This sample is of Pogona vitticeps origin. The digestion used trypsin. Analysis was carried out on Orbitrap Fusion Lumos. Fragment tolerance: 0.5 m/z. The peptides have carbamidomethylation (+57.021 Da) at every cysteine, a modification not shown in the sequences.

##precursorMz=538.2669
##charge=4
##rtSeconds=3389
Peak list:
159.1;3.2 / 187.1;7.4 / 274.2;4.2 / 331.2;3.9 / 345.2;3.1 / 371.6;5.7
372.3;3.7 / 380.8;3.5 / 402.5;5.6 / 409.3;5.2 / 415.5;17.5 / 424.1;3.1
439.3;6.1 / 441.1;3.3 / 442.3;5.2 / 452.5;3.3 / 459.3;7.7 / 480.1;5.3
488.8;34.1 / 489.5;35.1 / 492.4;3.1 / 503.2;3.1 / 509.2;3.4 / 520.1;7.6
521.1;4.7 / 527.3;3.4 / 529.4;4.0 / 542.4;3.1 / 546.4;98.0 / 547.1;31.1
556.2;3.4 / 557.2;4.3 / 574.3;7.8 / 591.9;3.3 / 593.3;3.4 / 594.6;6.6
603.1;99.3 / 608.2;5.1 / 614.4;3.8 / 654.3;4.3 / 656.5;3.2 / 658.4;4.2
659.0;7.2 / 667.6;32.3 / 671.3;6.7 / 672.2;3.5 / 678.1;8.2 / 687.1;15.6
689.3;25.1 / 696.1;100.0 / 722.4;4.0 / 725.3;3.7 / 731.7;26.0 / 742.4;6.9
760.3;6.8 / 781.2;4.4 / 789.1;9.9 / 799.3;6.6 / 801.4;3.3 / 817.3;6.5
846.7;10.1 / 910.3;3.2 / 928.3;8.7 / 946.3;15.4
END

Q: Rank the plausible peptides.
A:
- SGEGQDDAGELDFSGLLKRR 0.99

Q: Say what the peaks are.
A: 274.2 [b3]; 415.5 [y7^2]; 488.8 [y8^2]; 546.4 [y9^2]; 556.2 [b6-18]; 557.2 [b6-17]; 574.3 [b6]; 603.1 [y10^2]; 667.6 [y11^2]; 671.3 [b7-18]; 687.1 [y12-18^2]; 689.3 [b7]; 696.1 [y12^2]; 731.7 [y13^2]; 760.3 [b8]; 789.1 [y14^2]; 799.3 [b9-18]; 817.3 [b9]; 846.7 [y15^2 or b17^2]; 928.3 [b10-18]; 946.3 [b10]

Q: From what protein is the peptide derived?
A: Myosin-binding protein C, slow-type isoform X1 (MYBPC1, A0A6J0U5T7), residues 228 to 247.

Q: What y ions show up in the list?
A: y7, y8, y9, y10, y11, y12, y13 and y14.

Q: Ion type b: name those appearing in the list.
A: b3, b6, b7, b8, b9 and b10.

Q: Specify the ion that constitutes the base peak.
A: The peak at m/z 696.1 belongs to y12^2, i.e. the last 12 residues (GELDFSGLLKRR), charge 2+.